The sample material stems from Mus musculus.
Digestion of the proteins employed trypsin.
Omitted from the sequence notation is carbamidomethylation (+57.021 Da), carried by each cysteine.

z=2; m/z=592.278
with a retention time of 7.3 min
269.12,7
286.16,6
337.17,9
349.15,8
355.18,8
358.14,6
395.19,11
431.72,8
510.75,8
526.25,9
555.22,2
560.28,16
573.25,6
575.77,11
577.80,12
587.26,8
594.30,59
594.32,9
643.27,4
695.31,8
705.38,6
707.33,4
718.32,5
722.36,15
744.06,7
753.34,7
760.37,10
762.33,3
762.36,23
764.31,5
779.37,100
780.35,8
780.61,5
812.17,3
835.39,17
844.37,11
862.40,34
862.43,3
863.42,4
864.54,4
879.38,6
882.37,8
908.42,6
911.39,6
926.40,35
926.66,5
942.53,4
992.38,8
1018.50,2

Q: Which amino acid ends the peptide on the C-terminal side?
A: That is arginine (R).

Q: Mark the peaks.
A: 594.30 is y4, 722.36 is y5, 779.37 is y6, 926.40 is y7, 753.34 is b7, 286.16 is y2-17, 762.36 is y6-17, 1018.50 is y9-64, 560.28 is p-64^2

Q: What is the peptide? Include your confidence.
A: TGVM[+15.9949]GQYQQR
Confidence in the match: very strong